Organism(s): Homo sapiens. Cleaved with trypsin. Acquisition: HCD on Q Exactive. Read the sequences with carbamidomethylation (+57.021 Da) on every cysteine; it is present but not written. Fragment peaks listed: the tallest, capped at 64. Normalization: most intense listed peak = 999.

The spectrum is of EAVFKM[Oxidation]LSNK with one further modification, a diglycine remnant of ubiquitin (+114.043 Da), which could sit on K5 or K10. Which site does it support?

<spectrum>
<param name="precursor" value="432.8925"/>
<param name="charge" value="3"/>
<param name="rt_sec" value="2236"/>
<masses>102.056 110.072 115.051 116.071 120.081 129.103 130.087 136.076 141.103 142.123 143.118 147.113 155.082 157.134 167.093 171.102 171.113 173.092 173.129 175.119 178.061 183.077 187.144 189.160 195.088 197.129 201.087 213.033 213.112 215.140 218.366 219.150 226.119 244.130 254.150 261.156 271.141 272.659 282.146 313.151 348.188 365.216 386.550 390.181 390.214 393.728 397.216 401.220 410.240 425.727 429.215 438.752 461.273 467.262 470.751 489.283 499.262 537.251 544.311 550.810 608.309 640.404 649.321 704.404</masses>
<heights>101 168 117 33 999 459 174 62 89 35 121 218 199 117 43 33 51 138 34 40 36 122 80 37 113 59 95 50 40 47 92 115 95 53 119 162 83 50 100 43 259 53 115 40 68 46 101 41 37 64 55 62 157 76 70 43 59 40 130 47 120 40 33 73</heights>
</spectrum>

Supporting ion data: y1 at 147.113, y3 at 348.188 and y4 at 461.273. Fit: K5, not K10. Assigned site K5: EAVFK[GG]M[Oxidation]LSNK.

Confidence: very high, 99%
Ions assigned: 120.08 [imm F], 129.10 [y1-H2O], 348.19 [y3], 147.11 [y1], 130.09 [y1-NH3], 261.16 [y2], 461.27 [y4], 173.09 [a2], 544.31 [y5-CH4SO], 183.08 [b2-H2O], 143.12 [int AV-CO], 608.31 [y5], 102.06 [a1], 282.15 [b3-H2O], 201.09 [b2], 467.26 [y7-CH4SO++], 390.21 [int FK[GG]], 425.73 [y6++], 499.26 [y7++], 429.22 [b4-H2O], 244.13 [y2-NH3], 171.11 [int AV], 393.73 [y6-CH4SO++], 489.28 [int VFK[GG]], 390.18 [int K[GG]M[Oxidation]], 537.25 [int FK[GG]M[Oxidation]]